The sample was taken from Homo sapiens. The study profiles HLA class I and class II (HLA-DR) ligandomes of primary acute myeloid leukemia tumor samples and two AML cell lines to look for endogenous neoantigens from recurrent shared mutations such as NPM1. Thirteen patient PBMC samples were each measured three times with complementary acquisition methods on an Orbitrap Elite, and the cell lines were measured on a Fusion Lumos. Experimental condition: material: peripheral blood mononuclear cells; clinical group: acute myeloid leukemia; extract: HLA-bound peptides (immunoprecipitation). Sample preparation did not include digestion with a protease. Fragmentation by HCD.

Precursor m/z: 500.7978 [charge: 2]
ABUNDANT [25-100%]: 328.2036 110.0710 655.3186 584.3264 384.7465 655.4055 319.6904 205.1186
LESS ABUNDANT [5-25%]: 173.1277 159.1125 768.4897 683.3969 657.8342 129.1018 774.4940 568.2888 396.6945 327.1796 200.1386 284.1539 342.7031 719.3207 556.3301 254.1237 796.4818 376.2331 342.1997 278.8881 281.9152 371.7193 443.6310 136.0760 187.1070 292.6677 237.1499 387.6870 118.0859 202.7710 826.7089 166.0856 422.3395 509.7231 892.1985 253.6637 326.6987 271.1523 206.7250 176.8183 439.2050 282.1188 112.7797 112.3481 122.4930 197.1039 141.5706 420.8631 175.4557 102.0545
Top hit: NRKGQVLSV - 0.98
PTMs: none
Monoisotopic mass: 999.5825 Da
Precursor error: -1.5 ppm
Share of listed intensity explained: 26%
Bond coverage: 5 of 8
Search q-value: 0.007
Protein: Clathrin heavy chain 1 (CLTC, Q00610)
Residues: 319-327
Measured neutral mass: 999.581 Da
Peaks accounted for: 584.3264 is b5, 655.4055 is a6, 205.1186 is y2, 768.4897 is a7, 683.3969 is b6, 284.1539 is b5-NH3(2+), 556.3301 is a5, 254.1237 is b2-NH3, 796.4818 is b7, 342.1997 is b6(2+), 187.1070 is y2-H2O, 292.6677 is b5(2+), 118.0859 is y1, 271.1523 is b2